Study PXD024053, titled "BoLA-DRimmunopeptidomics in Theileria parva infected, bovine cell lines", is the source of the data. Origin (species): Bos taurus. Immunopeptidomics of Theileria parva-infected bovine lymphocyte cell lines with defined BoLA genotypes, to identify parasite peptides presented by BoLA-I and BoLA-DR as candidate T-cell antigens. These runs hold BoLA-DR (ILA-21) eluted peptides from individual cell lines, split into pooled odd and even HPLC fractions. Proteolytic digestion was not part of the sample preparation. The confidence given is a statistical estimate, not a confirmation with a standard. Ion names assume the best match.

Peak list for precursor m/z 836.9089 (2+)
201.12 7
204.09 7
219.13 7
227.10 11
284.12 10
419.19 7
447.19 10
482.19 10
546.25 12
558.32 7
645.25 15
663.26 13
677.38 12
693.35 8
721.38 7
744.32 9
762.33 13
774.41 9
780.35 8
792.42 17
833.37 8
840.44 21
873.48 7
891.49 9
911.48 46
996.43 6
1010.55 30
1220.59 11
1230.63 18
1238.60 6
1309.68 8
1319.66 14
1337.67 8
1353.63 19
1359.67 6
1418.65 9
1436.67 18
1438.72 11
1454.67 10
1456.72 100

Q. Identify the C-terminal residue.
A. Threonine (T).

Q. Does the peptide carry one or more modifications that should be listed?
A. None to report.

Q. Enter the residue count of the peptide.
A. It contains 16 residues.

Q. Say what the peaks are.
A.
m/z 219.13: y2+
m/z 677.38: y7+
m/z 840.44: y8+
m/z 911.48: y9+
m/z 1010.55: y10+
m/z 1230.63: y12+
m/z 1359.67: y13+
m/z 1456.72: y14+
m/z 663.26: b6+
m/z 762.33: b7+
m/z 833.37: b8+
m/z 996.43: b9+
m/z 1353.63: b13+
m/z 1454.67: b14+
m/z 201.12: y2-H2O+
m/z 1438.72: y14-H2O+
m/z 482.19: b5-H2O+
m/z 645.25: b6-H2O+
m/z 744.32: b7-H2O+
m/z 1436.67: b14-H2O+
m/z 227.10: internal-PE
m/z 284.12: internal-PEG
m/z 447.19: internal-PEGY
m/z 546.25: internal-PEGYV

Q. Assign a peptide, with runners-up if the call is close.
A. ESPEGYVAYSKAATVT
Probability correct: 0.99
Alternative assignments: none close

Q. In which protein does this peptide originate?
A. Transferrin receptor protein 1 (TFRC, A0AAA9U1C1), residues 260 to 275.

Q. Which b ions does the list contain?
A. b6, b7, b8, b9, b13 and b14.

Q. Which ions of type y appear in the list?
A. y2, y7, y8, y9, y10, y12, y13 and y14.